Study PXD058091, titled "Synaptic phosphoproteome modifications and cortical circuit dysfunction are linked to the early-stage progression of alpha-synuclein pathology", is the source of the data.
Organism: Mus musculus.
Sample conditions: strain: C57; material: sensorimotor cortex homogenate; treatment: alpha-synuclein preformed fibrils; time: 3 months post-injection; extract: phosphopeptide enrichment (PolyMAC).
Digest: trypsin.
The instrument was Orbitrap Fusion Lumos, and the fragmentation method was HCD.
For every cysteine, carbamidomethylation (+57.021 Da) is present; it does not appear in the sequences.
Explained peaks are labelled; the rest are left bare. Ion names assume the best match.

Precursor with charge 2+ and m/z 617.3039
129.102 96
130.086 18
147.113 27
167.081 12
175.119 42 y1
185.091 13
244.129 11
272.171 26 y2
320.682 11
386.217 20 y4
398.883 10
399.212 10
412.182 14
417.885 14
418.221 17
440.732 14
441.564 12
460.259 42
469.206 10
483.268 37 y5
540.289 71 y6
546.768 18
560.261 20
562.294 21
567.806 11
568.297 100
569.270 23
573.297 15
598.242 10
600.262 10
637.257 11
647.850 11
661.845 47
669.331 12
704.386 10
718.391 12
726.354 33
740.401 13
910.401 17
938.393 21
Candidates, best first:
1. KALEAT[Phospho]GPGGPR (confidence 90%)
PTMs: phosphorylation on T6
Molecular formula: C49H85N16O19P
Monoisotopic mass: 1232.5915 Da
Measured neutral mass: 1232.593 Da